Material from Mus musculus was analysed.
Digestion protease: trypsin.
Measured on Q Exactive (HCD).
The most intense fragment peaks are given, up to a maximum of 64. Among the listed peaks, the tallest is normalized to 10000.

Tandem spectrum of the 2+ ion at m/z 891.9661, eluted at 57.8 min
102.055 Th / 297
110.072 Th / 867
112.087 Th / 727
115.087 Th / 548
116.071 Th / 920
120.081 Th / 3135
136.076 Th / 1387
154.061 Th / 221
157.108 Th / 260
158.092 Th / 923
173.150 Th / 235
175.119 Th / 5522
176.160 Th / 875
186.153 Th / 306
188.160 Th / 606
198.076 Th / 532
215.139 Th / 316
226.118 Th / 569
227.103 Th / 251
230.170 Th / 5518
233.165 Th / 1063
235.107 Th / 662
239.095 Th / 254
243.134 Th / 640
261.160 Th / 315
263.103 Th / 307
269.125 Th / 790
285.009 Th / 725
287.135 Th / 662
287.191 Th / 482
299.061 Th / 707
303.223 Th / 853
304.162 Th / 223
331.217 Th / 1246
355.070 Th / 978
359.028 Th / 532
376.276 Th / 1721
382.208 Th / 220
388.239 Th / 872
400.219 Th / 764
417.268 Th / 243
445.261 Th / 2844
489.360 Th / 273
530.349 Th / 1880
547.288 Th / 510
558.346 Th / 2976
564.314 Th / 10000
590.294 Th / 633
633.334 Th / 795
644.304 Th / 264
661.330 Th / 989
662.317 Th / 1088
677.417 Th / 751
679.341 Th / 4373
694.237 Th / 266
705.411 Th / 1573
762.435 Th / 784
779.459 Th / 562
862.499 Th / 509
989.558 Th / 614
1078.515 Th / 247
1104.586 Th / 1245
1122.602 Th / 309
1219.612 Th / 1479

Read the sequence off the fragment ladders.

Given a precursor m/z of 891.9661 and a charge of 2+, the neutral mass equals 1781.918 Da.

y fragments, read from the C-terminus, starting with one water and one proton (19.018):
y1 175.119: +156.101 = R
y2 304.162: +129.043 = E
y4 564.314: +260.152 = a gap that could be F + L/I
y5 679.341: +115.027 = maybe D
y(n) 1078.515: +399.174 = a gap, not read here
MH+ exceeds the last y ion by 704.41, corresponding to a gap, not read here

b ladder (N-terminus first), start = proton (1.007):
b1 331.217: +330.210 = T with the terminal +229.16
b2 388.239: +57.022 = G
b3 445.261: +57.022 = G
b4 558.346: +113.085 = L/I
b5 705.411: +147.065 = F
b6 762.435: +57.024 = G
b8 989.558: +227.123 = a gap that could be A + R, or L/I + N, or Q + V
b9 1104.586: +115.028 = D
b10 1219.612: +115.026 = maybe D

What the steps support is [+229.1629]-TGGLFG{227.123}D{115.026}{260.152}ER; they leave the rest open. Leu and Ile weigh the same, so both are written L.

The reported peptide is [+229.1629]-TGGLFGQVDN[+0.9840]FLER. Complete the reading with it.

QV weighs 227.127, for the gap of 227.123.
N[+0.9840] weighs 115.027, for the gap of 115.026.
FL weighs 260.152, for the gap of 260.152.
Whole peptide: calculated 1781.915 Da, measured 1781.918.

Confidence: almost certain, 99%
Fragment matches:
- y1, 175.12
- y2, 304.16
- y4, 564.31
- y5, 679.34
- y9, 1078.52
- b1, 331.22
- b2, 388.24
- b3, 445.26
- b4, 558.35
- b5, 705.41
- b6, 762.44
- b8, 989.56
- b9, 1104.59
- b10, 1219.61
- y1-H2O, 157.11
- y1-NH3, 158.09
- y2-NH3, 287.14
- y3-NH3, 400.22
- y4-NH3, 547.29
- y5-H2O, 661.33
- y5-NH3, 662.32
- a1, 303.22
- a3, 417.27
- a4, 530.35
- a5, 677.42
- int LE-CO, 215.14
- int LF-CO, 233.17
- int N[+0.9840]F-CO, 235.11
- int LE, 243.13
- int LF, 261.16
- int N[+0.9840]F, 263.10
- immonium E, 102.06
- immonium R-NH3, 112.09
- immonium F, 120.08
- intact tag, 230.17